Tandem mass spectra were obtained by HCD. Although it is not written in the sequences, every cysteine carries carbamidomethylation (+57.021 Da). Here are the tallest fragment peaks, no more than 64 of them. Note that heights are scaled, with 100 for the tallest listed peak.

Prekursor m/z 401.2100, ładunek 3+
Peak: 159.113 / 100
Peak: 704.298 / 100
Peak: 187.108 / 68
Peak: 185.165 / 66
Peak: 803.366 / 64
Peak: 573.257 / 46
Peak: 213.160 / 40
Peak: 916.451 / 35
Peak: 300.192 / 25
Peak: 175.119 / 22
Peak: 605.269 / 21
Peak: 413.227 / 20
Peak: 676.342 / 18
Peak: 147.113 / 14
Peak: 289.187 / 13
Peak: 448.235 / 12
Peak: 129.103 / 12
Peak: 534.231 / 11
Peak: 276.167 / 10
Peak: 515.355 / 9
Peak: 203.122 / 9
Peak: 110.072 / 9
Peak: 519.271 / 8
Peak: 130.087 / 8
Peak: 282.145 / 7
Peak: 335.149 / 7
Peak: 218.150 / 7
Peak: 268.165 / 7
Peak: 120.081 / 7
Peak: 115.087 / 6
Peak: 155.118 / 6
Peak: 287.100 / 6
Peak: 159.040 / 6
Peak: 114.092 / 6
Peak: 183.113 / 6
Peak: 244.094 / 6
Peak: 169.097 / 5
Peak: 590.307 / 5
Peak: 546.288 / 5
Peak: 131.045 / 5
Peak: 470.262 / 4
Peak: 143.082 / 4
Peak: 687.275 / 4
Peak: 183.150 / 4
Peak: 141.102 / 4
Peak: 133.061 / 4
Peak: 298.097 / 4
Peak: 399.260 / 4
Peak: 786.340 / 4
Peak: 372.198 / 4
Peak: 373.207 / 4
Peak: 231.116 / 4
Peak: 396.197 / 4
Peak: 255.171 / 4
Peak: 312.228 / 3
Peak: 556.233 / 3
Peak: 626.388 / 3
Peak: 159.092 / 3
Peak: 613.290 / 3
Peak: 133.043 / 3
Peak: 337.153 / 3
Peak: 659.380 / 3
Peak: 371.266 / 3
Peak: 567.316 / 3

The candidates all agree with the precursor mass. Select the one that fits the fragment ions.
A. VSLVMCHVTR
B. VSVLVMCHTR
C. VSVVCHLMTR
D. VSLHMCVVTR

B fits best. How many b and y ions does each candidate match? 6 for A, 9 for B, 4 for C and 4 for D.

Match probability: 0.99
Peak assignments: 175.119 = y1, 276.167 = y2, 413.227 = y3, 573.257 = y4, 704.298 = y5, 803.366 = y6, 916.451 = y7, 187.108 = b2, 399.260 = b4, 396.197 = y3-NH3, 556.233 = y4-NH3, 687.275 = y5-NH3, 786.340 = y6-NH3, 169.097 = b2-H2O, 268.165 = b3-H2O, 159.113 = a2, 371.266 = a4, 185.165 = internal-VL-CO, 203.122 = internal-VM-CO, 213.160 = internal-VL, 231.116 = internal-VM, 298.097 = internal-CH, 300.192 = internal-SVL, 312.228 = internal-VLV, 110.072 = immonium H, 133.043 = immonium C(cam)